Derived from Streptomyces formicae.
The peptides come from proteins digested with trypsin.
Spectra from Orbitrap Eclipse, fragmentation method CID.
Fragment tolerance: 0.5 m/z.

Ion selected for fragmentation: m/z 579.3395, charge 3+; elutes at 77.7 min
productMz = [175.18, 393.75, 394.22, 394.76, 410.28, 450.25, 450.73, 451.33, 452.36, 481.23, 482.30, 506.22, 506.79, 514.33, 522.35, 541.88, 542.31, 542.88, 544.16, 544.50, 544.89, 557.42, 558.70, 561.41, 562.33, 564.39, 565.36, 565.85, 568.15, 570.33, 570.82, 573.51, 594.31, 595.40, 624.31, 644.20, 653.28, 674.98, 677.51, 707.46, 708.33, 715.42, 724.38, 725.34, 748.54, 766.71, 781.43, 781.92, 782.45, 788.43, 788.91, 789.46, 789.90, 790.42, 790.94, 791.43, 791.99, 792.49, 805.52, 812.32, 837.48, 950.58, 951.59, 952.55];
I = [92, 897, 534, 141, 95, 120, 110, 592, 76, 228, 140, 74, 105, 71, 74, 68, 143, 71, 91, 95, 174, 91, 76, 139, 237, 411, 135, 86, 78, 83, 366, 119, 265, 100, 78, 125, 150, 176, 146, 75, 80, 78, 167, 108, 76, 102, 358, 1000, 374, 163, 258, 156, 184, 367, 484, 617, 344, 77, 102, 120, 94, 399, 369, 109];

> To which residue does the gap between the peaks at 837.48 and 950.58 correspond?
Observed 113.10, residue mass 113.08, matched to leucine or isoleucine (L/I).

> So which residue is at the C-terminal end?
R, that is, arginine.

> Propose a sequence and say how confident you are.
1. (tmtpro)-IRPDLLAYTVDR (prob. 0.99)

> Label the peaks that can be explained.
781.92 b11^2+ | 393.75 b4^2+ | 950.58 y8 | 724.38 y6 | 653.28 y5 | 542.31 b7^2+ | 506.79 b6^2+ | 837.48 y7 | 175.18 y1 | 557.42 b2-NH3 | 624.31 b8^2+ | 707.46 y6-NH3

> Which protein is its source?
Methyltransferase, putative (KY5_0156c, A0A291Q106), residues 334 to 345.